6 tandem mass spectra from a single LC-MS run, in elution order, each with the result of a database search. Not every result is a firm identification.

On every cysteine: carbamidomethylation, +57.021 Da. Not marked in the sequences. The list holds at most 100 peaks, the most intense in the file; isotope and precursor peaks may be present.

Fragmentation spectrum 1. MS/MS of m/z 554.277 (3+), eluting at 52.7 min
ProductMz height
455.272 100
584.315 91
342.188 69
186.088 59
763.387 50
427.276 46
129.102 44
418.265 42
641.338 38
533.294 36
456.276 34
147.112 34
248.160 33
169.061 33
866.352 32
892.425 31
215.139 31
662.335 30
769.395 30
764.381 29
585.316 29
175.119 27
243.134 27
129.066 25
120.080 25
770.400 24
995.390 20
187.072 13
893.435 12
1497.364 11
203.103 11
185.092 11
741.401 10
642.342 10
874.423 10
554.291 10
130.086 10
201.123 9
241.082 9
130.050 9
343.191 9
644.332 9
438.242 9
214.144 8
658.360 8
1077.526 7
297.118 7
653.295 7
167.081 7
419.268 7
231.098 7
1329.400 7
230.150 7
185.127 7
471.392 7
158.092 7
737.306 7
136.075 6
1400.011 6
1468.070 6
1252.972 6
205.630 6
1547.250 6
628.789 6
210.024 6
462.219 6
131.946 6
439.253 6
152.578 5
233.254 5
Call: not identified

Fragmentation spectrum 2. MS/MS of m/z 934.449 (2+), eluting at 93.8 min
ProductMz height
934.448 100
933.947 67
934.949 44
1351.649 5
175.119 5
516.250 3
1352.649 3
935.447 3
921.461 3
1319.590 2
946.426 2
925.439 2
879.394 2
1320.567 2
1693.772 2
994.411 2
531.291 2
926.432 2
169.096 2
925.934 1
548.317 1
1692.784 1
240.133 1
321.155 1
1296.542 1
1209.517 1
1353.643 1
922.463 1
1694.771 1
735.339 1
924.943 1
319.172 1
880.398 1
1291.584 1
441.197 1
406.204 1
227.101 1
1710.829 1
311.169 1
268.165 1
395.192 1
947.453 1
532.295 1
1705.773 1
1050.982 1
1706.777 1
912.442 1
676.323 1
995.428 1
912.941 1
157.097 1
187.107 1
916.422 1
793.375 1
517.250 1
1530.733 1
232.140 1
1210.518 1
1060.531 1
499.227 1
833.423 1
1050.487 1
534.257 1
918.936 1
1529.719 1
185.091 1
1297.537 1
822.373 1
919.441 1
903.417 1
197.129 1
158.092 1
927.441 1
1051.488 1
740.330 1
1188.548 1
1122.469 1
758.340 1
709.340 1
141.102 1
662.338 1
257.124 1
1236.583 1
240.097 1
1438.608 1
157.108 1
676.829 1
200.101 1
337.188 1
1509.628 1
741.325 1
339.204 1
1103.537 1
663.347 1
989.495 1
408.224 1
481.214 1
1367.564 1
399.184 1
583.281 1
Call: SGGGTRPGFEGGQMPLYR selected as M+1 (90%)
Explained intensity: 87%
Fragment ions: 157.108 -> y1-H2O | 158.092 -> y1-NH3 | 175.119 -> y1 | 321.155 -> y2-NH3 | 499.227 -> b6-NH3 | 516.250 -> b6 | 517.250 -> b6 iso1 | 531.291 -> y4-NH3 | 532.295 -> y4-NH3 iso1 | 548.317 -> y4 | 662.338 -> y5-NH3 | 663.347 -> y5-NH3 iso1 | 676.323 -> y12++ | 676.829 -> y12++ iso1 | 833.423 -> y15++ | 921.461 -> y8 | 922.463 -> y8 iso1 | 924.943 -> p-H2O++ | 925.439 -> p-NH3++ | 925.934 -> p-NH3++ iso1 | 926.432 -> p-NH3++ iso2 | 933.947 -> p++ | 934.448 -> p++ iso1 | 934.949 -> p++ iso2 | 935.447 -> p++ iso3 | 946.426 -> b10 | 1050.487 -> y9 | 1051.488 -> y9 iso1 | 1188.548 -> b13 | 1236.583 -> y11-H2O | 1291.584 -> a14 | 1319.590 -> b14 | 1351.649 -> y12 | 1352.649 -> y12 iso1 | 1353.643 -> y12 iso2 | 1529.719 -> b16 | 1530.733 -> b16 iso1 | 1692.784 -> b17

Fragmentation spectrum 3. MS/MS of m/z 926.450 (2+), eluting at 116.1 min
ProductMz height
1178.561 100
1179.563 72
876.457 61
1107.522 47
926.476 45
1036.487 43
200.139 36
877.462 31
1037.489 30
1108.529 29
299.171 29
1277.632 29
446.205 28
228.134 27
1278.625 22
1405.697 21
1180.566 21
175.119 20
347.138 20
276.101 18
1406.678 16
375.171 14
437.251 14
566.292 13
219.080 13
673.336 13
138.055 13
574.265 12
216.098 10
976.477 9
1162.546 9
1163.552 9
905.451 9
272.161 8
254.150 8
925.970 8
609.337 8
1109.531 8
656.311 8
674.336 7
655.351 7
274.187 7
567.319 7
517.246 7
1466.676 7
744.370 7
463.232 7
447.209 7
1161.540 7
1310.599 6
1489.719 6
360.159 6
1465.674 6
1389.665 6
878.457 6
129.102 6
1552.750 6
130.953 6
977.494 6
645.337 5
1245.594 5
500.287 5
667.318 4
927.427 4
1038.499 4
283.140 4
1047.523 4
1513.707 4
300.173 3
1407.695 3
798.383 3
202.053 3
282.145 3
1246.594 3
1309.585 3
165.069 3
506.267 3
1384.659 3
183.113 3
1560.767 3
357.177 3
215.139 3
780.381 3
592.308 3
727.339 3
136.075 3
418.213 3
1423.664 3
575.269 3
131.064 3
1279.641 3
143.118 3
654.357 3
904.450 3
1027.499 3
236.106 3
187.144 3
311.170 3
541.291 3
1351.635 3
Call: NIAM(ox)QVAACPNVEYVR selected as M+1 (99%)
Explained intensity: 73%
Fragment ions: 136.075 -> imm(Y) | 175.119 -> y1 | 200.139 -> a2 | 219.080 -> int. AM(ox) | 228.134 -> b2 | 274.187 -> y2 | 276.101 -> int. M(ox)Q | 282.145 -> b3-NH3 | 299.171 -> b3 | 300.173 -> b3 iso1 | 311.170 -> int. PNV | 347.138 -> int. AM(ox)Q | 375.171 -> int. M(ox)QV | 418.213 -> a4 | 437.251 -> y3 | 446.205 -> b4 | 447.209 -> b4 iso1 | 566.292 -> y4 | 574.265 -> b5 | 575.269 -> b5 iso1 | 609.337 -> b6-CH4SO | 645.337 -> a6 | 656.311 -> b6-NH3 | 673.336 -> b6 | 674.336 -> b6 iso1 | 727.339 -> b7-NH3 | 744.370 -> b7 | 798.383 -> b8-NH3 | 876.457 -> y7 | 877.462 -> y7 iso1 | 878.457 -> y7 iso2 | 1036.487 -> y8 | 1037.489 -> y8 iso1 | 1038.499 -> y8 iso2 | 1107.522 -> y9 | 1108.529 -> y9 iso1 | 1109.531 -> y9 iso2 | 1161.540 -> y10-NH3 | 1162.546 -> y10-NH3 iso1 | 1163.552 -> y10-NH3 iso2 | 1178.561 -> y10 | 1179.563 -> y10 iso1 | 1180.566 -> y10 iso2 | 1277.632 -> y11 | 1278.625 -> y11 iso1 | 1405.697 -> y12 | 1513.707 -> b14-CH4SO

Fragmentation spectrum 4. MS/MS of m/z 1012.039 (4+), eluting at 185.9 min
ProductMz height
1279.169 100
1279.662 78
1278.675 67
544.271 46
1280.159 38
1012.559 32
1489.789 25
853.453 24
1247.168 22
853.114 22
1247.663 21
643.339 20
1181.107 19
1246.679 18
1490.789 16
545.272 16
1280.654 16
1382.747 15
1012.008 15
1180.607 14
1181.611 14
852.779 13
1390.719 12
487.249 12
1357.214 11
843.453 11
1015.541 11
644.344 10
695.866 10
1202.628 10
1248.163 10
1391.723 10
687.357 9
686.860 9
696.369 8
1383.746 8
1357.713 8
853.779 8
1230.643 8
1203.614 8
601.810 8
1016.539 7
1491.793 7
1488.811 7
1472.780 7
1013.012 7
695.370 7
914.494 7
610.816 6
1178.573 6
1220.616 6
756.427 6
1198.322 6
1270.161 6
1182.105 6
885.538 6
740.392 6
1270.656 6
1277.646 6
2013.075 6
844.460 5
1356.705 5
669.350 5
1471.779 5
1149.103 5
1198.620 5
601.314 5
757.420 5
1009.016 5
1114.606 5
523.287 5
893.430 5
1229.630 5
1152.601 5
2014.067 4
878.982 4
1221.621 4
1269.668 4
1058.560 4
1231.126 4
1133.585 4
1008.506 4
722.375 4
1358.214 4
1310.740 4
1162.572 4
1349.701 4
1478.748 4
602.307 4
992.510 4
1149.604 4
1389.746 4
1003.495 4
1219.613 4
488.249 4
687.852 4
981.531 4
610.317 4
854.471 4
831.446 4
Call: VLN(deam)GLKETYNSLGVPVGSTVQAIQAM(ox)KDVTASLVGPDAGK (85%)
Explained intensity: 71%
Fragment ions: 487.249 -> y5 | 488.249 -> y5 iso1 | 544.271 -> y6 | 545.272 -> y6 iso1 | 601.810 -> b11-H2O++ | 602.307 -> b11-H2O++ iso1 | 610.816 -> b11++ | 643.339 -> y7 | 644.344 -> y7 iso1 | 686.860 -> b13-H2O++ | 687.357 -> b13-NH3++ | 695.866 -> b13++ | 696.369 -> b13++ iso1 | 756.427 -> y8 | 843.453 -> y9 | 844.460 -> y9 iso1 | 852.779 -> y26+++ | 853.114 -> y26+++ iso1 | 853.453 -> y26+++ iso2 | 914.494 -> y10 | 1008.506 -> y20++ | 1009.016 -> y20++ iso1 | 1015.541 -> y11 | 1016.539 -> y11 iso1 | 1114.606 -> y12 | 1133.585 -> b10 | 1180.607 -> y24++ | 1181.107 -> y24++ iso1 | 1181.611 -> y24++ iso2 | 1182.105 -> y24++ iso3 | 1202.628 -> b11-H2O | 1220.616 -> b11 | 1221.621 -> b11 iso1 | 1229.630 -> y13 | 1246.679 -> y26-CH4SO++ | 1269.668 -> y26-H2O++ | 1270.161 -> y26-H2O++ iso1 | 1270.656 -> y26-H2O++ iso2 | 1278.675 -> y26++ | 1279.169 -> y26++ iso1 | 1279.662 -> y26++ iso2 | 1280.159 -> y26++ iso3 | 1356.705 -> y28++ | 1357.214 -> y28++ iso1 | 1357.713 -> y28++ iso2 | 1358.214 -> y28++ iso3 | 1390.719 -> b13 | 1391.723 -> b13 iso1 | 1471.779 -> b14-H2O | 1472.780 -> b14-NH3 | 1489.789 -> b14 | 1490.789 -> b14 iso1 | 1491.793 -> b14 iso2 | 2013.075 -> b20-NH3 | 2014.067 -> b20-NH3 iso1

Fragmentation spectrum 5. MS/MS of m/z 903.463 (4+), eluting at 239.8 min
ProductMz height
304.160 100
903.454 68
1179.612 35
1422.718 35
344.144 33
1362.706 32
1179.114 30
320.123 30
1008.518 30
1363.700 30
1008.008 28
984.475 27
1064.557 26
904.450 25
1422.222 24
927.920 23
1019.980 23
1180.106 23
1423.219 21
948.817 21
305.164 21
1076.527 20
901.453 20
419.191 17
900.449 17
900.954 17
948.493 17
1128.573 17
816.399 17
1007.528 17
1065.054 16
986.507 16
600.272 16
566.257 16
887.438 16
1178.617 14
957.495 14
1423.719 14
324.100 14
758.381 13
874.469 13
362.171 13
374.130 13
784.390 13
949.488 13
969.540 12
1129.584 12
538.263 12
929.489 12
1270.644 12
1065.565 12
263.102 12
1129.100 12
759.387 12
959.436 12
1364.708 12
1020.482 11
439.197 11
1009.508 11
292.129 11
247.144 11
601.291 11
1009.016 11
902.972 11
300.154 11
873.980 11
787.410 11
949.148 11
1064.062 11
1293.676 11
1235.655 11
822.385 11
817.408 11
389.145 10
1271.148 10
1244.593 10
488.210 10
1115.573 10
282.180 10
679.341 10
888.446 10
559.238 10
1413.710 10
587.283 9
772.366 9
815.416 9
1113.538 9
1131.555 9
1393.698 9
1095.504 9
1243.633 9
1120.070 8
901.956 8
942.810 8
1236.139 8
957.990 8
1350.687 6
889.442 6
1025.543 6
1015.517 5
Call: VFDGFSIGSNDLTQLTLGLDRDSGLVAHIFDER selected as M+3 (60%); alternatively VFDGFSIGSN(deam)DLTQLTLGLDRDSGLVAHIFDER selected as M+2 (20%); alternatively VFDGFSIGSNDLTQ(deam)LTLGLDRDSGLVAHIFDER selected as M+2 (20%)
Fragment ions (top candidate): 247.144 -> b2 | 292.129 -> int. GFS | 304.160 -> y2 | 305.164 -> y2 iso1 | 320.123 -> int. FDG | 362.171 -> b3 | 374.130 -> int. GSND | 419.191 -> b4 | 538.263 -> a5 | 566.257 -> b5 | 679.341 -> y5 | 816.399 -> y6 | 817.408 -> y6 iso1 | 887.438 -> y7 | 888.446 -> y7 iso1 | 889.442 -> y7 iso2 | 900.449 -> y16++ | 900.954 -> y16++ iso1 | 901.453 -> y16++ iso2 | 901.956 -> y16++ iso3 | 948.493 -> y17-NH3++ | 986.507 -> y8 | 1007.528 -> y18++ | 1064.062 -> y19++ | 1064.557 -> y19++ iso1 | 1065.054 -> y19++ iso2 | 1178.617 -> y21++ | 1179.114 -> y21++ iso1 | 1179.612 -> y21++ iso2 | 1180.106 -> y21++ iso3 | 1243.633 -> y11

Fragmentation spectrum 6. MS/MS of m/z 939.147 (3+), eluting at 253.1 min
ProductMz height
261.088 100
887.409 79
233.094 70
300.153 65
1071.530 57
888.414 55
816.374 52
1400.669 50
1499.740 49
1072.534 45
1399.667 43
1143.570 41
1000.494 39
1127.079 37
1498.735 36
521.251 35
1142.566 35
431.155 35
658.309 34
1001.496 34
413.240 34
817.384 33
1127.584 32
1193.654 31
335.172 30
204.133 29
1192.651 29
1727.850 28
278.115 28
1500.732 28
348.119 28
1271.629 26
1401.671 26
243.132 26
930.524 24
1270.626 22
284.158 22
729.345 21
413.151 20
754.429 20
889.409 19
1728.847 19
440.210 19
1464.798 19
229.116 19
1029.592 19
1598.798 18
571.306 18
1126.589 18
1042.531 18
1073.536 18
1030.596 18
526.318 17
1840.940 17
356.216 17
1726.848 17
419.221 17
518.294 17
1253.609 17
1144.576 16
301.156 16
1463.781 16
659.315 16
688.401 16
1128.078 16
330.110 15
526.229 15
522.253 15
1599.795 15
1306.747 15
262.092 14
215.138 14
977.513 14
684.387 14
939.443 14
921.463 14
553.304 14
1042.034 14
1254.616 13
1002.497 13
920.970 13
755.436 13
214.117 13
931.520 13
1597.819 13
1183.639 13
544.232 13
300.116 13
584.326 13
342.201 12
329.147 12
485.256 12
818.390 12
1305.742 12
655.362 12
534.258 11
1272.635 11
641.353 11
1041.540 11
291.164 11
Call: MESTLGLEIIEVVEQAAIASAHWMGK selected as M+2 (99%)
Explained intensity: 64%
Fragment ions: 204.133 -> y2 | 215.138 -> int. TL | 229.116 -> int. EV | 233.094 -> a2 | 243.132 -> int. LE | 261.088 -> b2 | 262.092 -> b2 iso1 | 300.153 -> int. GLE | 301.156 -> int. GLE iso1 | 330.110 -> b3-H2O | 335.172 -> y3 | 342.201 -> int. IEV | 348.119 -> b3 | 356.216 -> int. LEI | 431.155 -> b4-H2O | 485.256 -> int. EIIE | 521.251 -> y4 | 522.253 -> y4 iso1 | 658.309 -> y5 | 659.315 -> y5 iso1 | 729.345 -> y6 | 816.374 -> y7 | 817.384 -> y7 iso1 | 818.390 -> y7 iso2 | 887.409 -> y8 | 888.414 -> y8 iso1 | 1000.494 -> y9 | 1001.496 -> y9 iso1 | 1002.497 -> y9 iso2 | 1071.530 -> y10 | 1072.534 -> y10 iso1 | 1073.536 -> y10 iso2 | 1126.589 -> y21++ | 1142.566 -> y11 | 1143.570 -> y11 iso1 | 1144.576 -> y11 iso2 | 1253.609 -> y12-NH3 | 1254.616 -> y12-NH3 iso1 | 1270.626 -> y12 | 1271.629 -> y12 iso1 | 1272.635 -> y12 iso2 | 1399.667 -> y13 | 1400.669 -> y13 iso1 | 1401.671 -> y13 iso2 | 1498.735 -> y14 | 1499.740 -> y14 iso1 | 1500.732 -> y14 iso2 | 1726.848 -> y16 | 1727.850 -> y16 iso1 | 1728.847 -> y16 iso2

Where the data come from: Sample conditions: organism: cyanobacterial consortium (Candidatus Phormidium alkaliphilum with heterotrophic bacteria); material: cell pellet; treatment: 13C-bicarbonate (2% 13C); setting: stirred photobioreactor, 16:8 h light:dark. Digestion of the proteins employed trypsin. Spectra from Q Exactive, fragmentation method HCD.